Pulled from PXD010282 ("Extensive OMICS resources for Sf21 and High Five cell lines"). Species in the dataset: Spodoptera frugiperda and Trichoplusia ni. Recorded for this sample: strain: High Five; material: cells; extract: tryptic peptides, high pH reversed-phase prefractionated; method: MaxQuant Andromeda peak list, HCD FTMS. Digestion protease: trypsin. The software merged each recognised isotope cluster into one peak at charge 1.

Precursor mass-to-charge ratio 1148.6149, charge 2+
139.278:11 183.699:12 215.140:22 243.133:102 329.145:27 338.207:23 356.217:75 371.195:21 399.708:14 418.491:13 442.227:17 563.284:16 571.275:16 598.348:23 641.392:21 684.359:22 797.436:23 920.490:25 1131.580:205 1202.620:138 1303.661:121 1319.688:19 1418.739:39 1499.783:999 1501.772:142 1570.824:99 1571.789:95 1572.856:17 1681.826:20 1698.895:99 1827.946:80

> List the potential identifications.
* ELLLEQAPVTAPNPFLTASER (firm)

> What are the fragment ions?
a2 = 215.140; b2 = 243.133; internal EQA = 329.145; b3-H2O = 338.207; b3 = 356.217; internal LEQ = 371.195; internal LEQA = 442.227; y5 = 563.284; b5 = 598.348; b7 = 797.436; y8 = 920.490; y10 = 1131.580; y11 = 1202.620; y12 = 1303.661; y14 = 1499.783; y15 = 1570.824; y16-NH3 = 1681.826; y16 = 1698.895; y17 = 1827.946

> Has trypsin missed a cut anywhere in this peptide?
It has none.

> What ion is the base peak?
m/z 1499.783 corresponds to y14, i.e. the last 14 residues (PVTAPNPFLTASER), charge 1+.

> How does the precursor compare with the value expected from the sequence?
By calculation the m/z is 1148.6128, which means an error of +1.8 ppm.

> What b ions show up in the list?
b2, b3, b5 and b7.